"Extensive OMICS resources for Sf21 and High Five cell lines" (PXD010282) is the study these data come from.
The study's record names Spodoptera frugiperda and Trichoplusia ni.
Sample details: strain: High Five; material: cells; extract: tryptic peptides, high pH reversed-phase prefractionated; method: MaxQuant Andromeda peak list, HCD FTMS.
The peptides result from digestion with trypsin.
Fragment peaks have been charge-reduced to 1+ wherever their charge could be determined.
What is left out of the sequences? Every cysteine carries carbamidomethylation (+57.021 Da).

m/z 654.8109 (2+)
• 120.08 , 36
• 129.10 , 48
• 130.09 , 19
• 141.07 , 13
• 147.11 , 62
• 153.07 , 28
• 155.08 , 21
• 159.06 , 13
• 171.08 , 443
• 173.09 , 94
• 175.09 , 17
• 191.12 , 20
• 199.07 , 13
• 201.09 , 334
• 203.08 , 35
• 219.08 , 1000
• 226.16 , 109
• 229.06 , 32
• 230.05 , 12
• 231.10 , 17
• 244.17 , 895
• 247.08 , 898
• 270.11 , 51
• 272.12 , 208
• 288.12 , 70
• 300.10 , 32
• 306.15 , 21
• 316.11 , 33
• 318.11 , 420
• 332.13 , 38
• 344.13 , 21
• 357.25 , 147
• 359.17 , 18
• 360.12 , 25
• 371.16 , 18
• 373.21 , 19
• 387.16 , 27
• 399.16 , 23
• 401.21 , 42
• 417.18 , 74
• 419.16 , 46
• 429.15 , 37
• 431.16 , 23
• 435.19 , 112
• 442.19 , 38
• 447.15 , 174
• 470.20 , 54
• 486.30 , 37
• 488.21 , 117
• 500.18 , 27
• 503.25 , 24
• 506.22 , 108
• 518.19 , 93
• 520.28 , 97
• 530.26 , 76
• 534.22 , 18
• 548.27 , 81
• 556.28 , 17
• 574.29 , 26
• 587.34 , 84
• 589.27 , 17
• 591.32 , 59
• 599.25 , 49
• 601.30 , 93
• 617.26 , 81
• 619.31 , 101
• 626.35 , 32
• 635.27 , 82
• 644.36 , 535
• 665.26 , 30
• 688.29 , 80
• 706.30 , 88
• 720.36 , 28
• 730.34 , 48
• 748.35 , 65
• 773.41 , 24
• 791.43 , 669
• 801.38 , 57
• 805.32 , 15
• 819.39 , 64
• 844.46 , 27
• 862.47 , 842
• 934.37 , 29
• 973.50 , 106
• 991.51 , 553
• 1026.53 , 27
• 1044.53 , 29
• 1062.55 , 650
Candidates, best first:
* DMAEAFGTEIPK (99%)
Modified residues: none | Error: +0.4 ppm | Explained intensity: 78% | Backbone bonds with an ion: 10 of 11 | Precursor neutral mass: 1307.607 Da | Order taken from the database: D1-M2
Explained peaks: {"147.11": "y1", "244.17": "y2", "357.25": "y3", "486.30": "y4", "587.34": "y5", "644.36": "y6", "791.43": "y7", "862.47": "y8", "991.51": "y9", "1062.55": "y10", "247.08": "b2", "318.11": "b3", "447.15": "b4", "518.19": "b5", "665.26": "b6", "129.10": "y1-H2O", "130.09": "y1-NH3", "226.16": "y2-H2O", "626.35": "y6-H2O", "773.41": "y7-H2O", "844.46": "y8-H2O", "973.50": "y9-H2O", "1044.53": "y10-H2O", "229.06": "b2-H2O", "300.10": "b3-H2O", "429.15": "b4-H2O", "500.18": "b5-H2O", "805.32": "b8-H2O", "934.37": "b9-H2O", "219.08": "a2", "173.09": "internal AE-CO", "175.09": "internal MA-CO", "201.09": "internal AE", "203.08": "internal MA", "231.10": "internal TE", "270.11": "internal GTE-H2O", "272.12": "internal AEA", "288.12": "internal GTE", "306.15": "internal FGT", "332.13": "internal MAE", "401.21": "internal GTEI", "435.19": "internal FGTE", "120.08": "imm. F"}